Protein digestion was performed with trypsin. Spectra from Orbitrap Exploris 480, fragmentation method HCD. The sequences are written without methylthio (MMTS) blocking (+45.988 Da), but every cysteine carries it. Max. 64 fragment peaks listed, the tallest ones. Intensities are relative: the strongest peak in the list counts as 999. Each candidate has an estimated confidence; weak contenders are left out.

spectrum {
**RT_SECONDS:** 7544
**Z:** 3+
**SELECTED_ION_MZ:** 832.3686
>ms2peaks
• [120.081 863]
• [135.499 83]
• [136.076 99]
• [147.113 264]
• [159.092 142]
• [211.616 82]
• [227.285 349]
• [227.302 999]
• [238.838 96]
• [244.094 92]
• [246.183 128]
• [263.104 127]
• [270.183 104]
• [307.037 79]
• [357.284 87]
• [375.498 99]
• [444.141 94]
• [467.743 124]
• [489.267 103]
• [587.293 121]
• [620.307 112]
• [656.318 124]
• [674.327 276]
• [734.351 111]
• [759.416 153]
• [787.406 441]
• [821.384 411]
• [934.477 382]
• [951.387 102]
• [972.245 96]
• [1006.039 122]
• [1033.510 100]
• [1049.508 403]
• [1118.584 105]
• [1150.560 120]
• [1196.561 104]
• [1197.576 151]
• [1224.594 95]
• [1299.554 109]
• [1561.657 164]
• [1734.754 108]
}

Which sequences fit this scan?
RAPDFSLFDTCFDLSNMNEVK
Match confidence: near certain, 99%

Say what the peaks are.
imm. F (120.081), y1 (147.113), internal NE (244.094), y2 (246.183), internal DF (263.104), b8^2 (467.743), y4 (489.267), b5 (587.293), y5 (620.307), b6-18 (656.318), b6 (674.327), y6 (734.351), a7 (759.416), b7 (787.406), y7 (821.384), b8 (934.477), b9 (1049.508), b10 (1150.560), y10 (1196.561), b11 (1299.554), b13 (1561.657)

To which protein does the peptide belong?
Aspartyl protease family protein 2 (APF2, Q9LNJ3), residues 394 to 414; it is shared, with other genes numbering 5.

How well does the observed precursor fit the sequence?
Since the calculated m/z is 832.3728, the error works out to -5.1 ppm.